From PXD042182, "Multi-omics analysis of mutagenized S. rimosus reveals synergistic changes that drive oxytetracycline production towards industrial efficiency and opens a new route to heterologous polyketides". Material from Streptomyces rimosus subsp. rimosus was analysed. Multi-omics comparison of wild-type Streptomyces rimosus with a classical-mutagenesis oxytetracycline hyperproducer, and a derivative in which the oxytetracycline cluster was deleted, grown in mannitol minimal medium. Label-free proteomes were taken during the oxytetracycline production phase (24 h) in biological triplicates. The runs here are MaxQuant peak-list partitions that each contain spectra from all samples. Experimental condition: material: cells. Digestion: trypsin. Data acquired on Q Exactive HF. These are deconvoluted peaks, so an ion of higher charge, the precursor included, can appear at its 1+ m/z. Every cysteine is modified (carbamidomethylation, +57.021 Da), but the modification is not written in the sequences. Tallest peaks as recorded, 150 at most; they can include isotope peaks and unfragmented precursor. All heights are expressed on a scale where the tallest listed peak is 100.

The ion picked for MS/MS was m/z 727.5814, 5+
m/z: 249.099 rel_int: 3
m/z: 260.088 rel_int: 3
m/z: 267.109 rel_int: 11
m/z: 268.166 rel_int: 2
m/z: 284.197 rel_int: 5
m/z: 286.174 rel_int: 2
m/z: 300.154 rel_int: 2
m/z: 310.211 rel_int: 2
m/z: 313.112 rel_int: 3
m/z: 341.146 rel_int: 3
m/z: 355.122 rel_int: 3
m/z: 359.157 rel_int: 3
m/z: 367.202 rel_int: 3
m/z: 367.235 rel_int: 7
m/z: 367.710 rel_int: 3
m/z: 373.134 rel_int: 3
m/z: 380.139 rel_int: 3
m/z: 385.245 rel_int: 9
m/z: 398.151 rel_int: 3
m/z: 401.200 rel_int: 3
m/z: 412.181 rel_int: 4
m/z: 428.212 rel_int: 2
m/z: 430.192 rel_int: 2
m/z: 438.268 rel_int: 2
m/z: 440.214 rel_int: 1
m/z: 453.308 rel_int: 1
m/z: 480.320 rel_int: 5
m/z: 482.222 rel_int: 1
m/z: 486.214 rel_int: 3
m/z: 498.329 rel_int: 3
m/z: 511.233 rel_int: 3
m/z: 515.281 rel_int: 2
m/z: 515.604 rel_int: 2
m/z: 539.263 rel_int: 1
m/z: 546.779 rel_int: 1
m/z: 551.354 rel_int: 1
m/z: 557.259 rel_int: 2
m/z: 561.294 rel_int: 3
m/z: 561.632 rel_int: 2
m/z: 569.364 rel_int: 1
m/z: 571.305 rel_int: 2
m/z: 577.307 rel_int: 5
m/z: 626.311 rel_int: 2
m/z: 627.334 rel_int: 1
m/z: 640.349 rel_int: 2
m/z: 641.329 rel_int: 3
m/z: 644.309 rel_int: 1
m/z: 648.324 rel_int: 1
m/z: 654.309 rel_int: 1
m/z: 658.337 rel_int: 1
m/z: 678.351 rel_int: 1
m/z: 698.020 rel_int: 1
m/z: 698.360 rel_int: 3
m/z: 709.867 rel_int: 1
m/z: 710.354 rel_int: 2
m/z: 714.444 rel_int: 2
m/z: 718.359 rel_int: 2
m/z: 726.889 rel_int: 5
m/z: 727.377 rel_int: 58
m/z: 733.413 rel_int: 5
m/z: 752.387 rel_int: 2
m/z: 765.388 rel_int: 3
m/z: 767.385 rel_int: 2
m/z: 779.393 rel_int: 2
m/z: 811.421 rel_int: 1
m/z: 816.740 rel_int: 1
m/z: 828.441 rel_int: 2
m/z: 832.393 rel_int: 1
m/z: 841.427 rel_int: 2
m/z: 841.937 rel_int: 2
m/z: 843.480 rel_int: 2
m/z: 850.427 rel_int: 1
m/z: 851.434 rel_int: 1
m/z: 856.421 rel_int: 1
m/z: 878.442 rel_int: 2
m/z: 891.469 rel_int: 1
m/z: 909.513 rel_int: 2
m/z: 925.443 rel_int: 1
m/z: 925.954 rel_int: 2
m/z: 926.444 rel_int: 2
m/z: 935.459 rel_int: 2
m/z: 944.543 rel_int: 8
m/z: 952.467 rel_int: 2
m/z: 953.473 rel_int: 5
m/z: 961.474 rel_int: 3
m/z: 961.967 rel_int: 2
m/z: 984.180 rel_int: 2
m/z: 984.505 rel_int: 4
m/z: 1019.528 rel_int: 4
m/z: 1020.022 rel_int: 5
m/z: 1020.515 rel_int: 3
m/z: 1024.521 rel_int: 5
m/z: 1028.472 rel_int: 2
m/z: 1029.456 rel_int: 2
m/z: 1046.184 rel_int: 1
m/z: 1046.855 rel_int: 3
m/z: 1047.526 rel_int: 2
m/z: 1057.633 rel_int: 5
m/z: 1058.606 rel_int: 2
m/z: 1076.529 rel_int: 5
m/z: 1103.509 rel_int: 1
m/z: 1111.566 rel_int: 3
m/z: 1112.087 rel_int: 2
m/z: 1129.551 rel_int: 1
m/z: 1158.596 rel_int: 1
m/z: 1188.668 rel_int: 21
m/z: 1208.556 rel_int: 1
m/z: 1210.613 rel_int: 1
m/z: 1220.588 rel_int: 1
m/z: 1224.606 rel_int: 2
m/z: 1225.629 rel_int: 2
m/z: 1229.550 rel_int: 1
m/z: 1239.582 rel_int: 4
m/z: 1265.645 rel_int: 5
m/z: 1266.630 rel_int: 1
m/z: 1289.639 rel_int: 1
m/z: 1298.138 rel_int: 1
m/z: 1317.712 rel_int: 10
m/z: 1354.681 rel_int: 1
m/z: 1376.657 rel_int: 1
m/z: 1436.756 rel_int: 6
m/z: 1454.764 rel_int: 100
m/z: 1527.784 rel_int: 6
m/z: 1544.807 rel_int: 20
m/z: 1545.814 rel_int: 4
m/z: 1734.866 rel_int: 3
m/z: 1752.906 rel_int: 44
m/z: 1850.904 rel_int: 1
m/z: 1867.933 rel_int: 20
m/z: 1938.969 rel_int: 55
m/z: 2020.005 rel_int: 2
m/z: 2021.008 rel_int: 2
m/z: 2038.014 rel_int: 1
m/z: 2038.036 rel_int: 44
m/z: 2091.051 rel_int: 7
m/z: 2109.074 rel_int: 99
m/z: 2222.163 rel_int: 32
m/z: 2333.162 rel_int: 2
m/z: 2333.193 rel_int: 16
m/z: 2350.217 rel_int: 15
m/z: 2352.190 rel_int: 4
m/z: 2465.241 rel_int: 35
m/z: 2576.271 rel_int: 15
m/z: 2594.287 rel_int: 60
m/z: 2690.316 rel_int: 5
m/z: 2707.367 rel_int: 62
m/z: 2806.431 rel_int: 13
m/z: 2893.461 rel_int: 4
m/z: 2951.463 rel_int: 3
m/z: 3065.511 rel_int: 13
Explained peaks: y5+ (577.31) | y6+ (733.41) | y9++ (546.78) | y14+ (1544.81) | y14+++ (515.60) | y15++ (841.43) | y15+++ (561.29) | y16+ (1752.91) | y17+ (1867.93) | y18+ (1938.97) | y19+ (2038.04) | y19++ (1019.53) | y20+ (2109.07) | y21+ (2222.16) | y22+ (2350.22) | y23+ (2465.24) | y24+ (2594.29) | y25+ (2707.37) | y26+ (2806.43) | y27+ (2893.46) | y28+++ (984.18) | y29+ (3065.51) | y30+++ (1046.18) | b3+ (284.20) | b4+ (385.25) | b5+ (498.33) | b6+ (569.36) | b9+ (828.44) | y14-NH3+ (1527.78) | y17-NH3+ (1850.90) | y18-NH3++ (961.47) | y19-H2O+ (2020.01) | y20-H2O+ (2091.05) | y22-NH3+ (2333.19) | y23-NH3++ (1224.61) | y24-H2O+ (2576.27) | y25-NH3+ (2690.32) | b4-H2O+ (367.24) | b5-H2O+ (480.32) | b6-H2O+ (551.35) | b10-H2O+ (909.51) | internal-DGS (260.09) | internal-TLA-H2O (268.17) | internal-TLA (286.17) | internal-LAD (300.15) | internal-EDQ-H2O (355.12) | internal-DGSV (359.16) | internal-EDQ (373.13) | internal-TLAD (401.20) | internal-DQLA (428.21) | y15+++ isotope (561.63) | y19++ isotope (1020.02) | y19++ 2nd isotope (1020.52) | y14+ isotope (1545.81) | y19-H2O+ isotope (2021.01)
Sequence: AVITLADGSVIEDQLAVADAHPAGARPFDRPAYAR (confidence 0.99)
Chemical formula: C160H253N47O50
Calculated mass: 3632.8699 Da
Matched intensity: 63%
Bond coverage: 22 of 34
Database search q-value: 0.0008
Protein's organism: Streptomyces rimosus
Measured neutral mass: 3632.871 Da
Residues whose order the peaks leave open: A1-I3, P22-R26, P27-D29, P31-R35